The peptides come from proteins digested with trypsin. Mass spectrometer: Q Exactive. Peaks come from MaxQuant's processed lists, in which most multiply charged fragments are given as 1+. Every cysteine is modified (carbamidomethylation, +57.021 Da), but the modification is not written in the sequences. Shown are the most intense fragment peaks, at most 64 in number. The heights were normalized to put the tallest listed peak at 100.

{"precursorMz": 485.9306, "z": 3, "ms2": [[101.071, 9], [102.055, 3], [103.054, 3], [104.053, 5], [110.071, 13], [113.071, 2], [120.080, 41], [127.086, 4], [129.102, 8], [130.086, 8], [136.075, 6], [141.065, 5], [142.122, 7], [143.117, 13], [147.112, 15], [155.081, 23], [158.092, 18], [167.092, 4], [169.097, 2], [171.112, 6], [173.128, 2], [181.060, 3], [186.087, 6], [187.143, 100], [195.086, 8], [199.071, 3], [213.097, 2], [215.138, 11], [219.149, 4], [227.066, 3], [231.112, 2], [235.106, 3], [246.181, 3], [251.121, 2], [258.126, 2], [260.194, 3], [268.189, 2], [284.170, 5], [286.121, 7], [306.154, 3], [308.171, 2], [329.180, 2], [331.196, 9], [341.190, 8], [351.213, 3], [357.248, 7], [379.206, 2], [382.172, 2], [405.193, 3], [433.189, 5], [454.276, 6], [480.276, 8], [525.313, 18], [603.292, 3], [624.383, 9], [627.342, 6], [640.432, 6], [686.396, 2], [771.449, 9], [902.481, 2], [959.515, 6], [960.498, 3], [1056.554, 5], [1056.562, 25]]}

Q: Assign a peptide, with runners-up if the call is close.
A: {"TINAPGMFVAIGHK": "99%"}

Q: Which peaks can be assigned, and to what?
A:
- a2, 187.143
- imm F, 120.080
- y10, 1056.562
- int(PG), 155.081
- int(NA-CO), 158.092
- y5, 525.313
- y1, 147.112
- imm H, 110.071
- int(VA-CO), 143.117
- b2, 215.138
- y6, 624.383
- y7, 771.449
- y1-H2O, 129.102
- y3, 341.190
- y1-NH3, 130.086
- int(GH), 195.086
- int(PGM), 286.121
- y4, 454.276
- y9, 959.515
- int(VA), 171.112
- int(NA), 186.087
- imm M, 104.053
- int(PGMF), 433.189
- y2, 284.170
- int(PG-CO), 127.086
- int(GH-CO), 167.092
- int(PGMFVA), 603.292
- y8, 902.481
- int(IGH), 308.171
- b3, 329.180
- int(AIGH), 379.206
- int(AP), 169.097

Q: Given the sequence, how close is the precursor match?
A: Expected m/z 485.9307; deviation -0.3 ppm.